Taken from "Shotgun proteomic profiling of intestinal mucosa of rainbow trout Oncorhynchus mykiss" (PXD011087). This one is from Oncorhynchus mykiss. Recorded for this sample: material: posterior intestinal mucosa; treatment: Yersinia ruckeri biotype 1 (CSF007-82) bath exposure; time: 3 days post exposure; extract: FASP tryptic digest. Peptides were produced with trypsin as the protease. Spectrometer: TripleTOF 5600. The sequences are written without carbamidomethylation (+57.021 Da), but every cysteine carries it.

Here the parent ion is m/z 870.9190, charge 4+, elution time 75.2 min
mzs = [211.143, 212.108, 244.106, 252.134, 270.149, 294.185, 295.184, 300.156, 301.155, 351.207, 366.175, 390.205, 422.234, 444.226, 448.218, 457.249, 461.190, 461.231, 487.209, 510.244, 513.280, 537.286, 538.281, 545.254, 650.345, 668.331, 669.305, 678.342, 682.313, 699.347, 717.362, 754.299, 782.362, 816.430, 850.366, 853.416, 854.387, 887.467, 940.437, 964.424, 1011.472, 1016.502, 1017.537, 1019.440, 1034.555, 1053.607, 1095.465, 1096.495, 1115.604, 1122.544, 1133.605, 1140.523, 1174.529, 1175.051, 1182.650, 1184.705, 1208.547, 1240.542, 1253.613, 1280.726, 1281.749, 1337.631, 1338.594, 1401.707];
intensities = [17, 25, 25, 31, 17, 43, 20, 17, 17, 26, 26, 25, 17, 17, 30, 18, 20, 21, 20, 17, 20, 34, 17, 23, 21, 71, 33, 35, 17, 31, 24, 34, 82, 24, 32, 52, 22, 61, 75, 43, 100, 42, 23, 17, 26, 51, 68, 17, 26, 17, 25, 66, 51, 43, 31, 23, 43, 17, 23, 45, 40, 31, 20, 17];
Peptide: IGYNPATVAFVPISGWHGDNMLEASANMGWFK (0.90)
Molecular formula: C160H230N40O44S2
Error: +1.1 ppm
Explained intensity: 46%
Cleavages seen: 15 of 31
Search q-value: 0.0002
Measured neutral mass: 3479.647 Da
Residues whose order the peaks leave open: I1-N4, P5-T7, P12-M21, G29-W30, F31-K32
Fragment ions:
211.143 int(PI)
294.185 y2
444.226 int(ISGW)
448.218 b4
537.286 y4
668.331 y5
678.342 int(PISGWH)
699.347 b7-H2O
717.362 b7
782.362 y6
816.430 b8
853.416 y7
887.467 b9
940.437 y8
1011.472 y9
1016.502 b10-H2O
1034.555 b10
1115.604 b11-H2O
1133.605 b11
1140.523 y10
1174.529 y21++
1253.613 y11